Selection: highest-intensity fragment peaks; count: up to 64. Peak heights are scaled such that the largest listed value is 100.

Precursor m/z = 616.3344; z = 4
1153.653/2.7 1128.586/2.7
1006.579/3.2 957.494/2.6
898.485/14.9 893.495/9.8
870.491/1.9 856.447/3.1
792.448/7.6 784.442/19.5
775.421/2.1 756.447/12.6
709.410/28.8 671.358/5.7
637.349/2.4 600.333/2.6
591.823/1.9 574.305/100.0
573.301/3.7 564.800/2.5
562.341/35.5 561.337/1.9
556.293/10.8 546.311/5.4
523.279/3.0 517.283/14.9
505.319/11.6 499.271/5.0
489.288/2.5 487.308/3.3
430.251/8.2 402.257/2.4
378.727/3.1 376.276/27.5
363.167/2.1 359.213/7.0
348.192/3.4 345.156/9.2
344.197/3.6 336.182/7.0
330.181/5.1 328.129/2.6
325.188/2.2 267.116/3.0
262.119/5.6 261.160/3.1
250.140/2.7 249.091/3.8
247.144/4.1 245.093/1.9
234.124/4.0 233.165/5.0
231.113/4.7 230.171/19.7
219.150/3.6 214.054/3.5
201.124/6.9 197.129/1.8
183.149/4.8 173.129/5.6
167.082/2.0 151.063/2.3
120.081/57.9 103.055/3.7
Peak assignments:
* 376.276 = y(1)
* 505.319 = y(2)
* 562.341 = y(3)
* 709.410 = y(4)
* 856.447 = y(5)
* 957.494 = y(6)
* 359.213 = b(1)
* 430.251 = b(2)
* 517.283 = b(3)
* 574.305 = b(4)
* 671.358 = b(5)
* 784.442 = b(6)
* 898.485 = b(7)
* 487.308 = y(2)-H2O
* 792.448 = y(5)-CH4SO
* 893.495 = y(6)-CH4SO
* 1006.579 = y(7)-CH4SO
* 1153.653 = y(8)-CH4SO
* 499.271 = b(3)-H2O
* 556.293 = b(4)-H2O
* 1128.586 = b(9)-H2O
* 402.257 = a(2)
* 489.288 = a(3)
* 546.311 = a(4)
* 756.447 = a(6)
* 870.491 = a(7)
* 600.333 = precursor-CH4SO++++
* 173.129 = int TV-CO
* 201.124 = int TV
* 219.150 = int VF-CO
* 233.165 = int FL-CO
* 234.124 = int NF-CO
* 247.144 = int VF
* 249.091 = int TM(+15.99)
* 261.160 = int FL
* 262.119 = int NF
* 325.188 = int PIN
* 330.181 = int FTV-H2O
* 345.156 = int NFT-H2O
* 348.192 = int FTV
* 363.167 = int NFT
* 573.301 = int PINFT
* 120.081 = imm(F)
* 230.171 = intact tag
Putative peptide: (+229.16)-EASGPINFTVFLTM(+15.99)FGEK(+229.16), 99%
Mods: a TMT 6/10/11-plex tag on the N-terminus, oxidation on M14 and a TMT 6/10/11-plex tag on K18
Formula: C108[13C]8H178N22[15N]2O32S
Calculated mass: 2461.2969 Da
Error: +4.7 ppm
Bonds covered: 13 of 17
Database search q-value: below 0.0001
Precursor neutral mass: 2461.308 Da
Residues whose order the peaks leave open: F8-L12

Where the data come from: Source species: Mus musculus. Experimental condition: material: skeletal muscle. Proteolysis was carried out with trypsin. The instrument used was Q Exactive HF.